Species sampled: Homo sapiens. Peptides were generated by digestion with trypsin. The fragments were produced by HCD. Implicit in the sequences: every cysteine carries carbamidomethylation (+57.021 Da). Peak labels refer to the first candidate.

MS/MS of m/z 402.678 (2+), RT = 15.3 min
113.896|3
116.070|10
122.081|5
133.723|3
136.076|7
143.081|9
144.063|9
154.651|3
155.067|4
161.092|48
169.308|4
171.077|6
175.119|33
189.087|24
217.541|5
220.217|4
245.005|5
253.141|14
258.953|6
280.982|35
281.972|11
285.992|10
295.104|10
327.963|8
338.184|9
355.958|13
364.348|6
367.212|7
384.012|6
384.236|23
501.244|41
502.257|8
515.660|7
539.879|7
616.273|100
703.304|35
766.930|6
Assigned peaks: y1 +R at 175.119, y2 +Y at 338.184, y3 +Y at 501.244, y4 +D at 616.273, y5 +S at 703.304, b2 +TS at 189.087, b2-H2O at 171.077, a2 at 161.092, imm. Y at 136.076
ID: TSDYYR
Assignment confidence: 0.99
PTMs: none | Molecular formula: C35H49N9O13 | Monoisotopic mass: 803.3450 Da | Explained intensity: 55% | From protein: Piercer of microtubule wall 1 protein (PIERCE1, Q5BN46) | Position in protein: 24-29 | Taxon: Homo sapiens | Precursor neutral mass: 803.341 Da | Order not fixed by the main ion series: none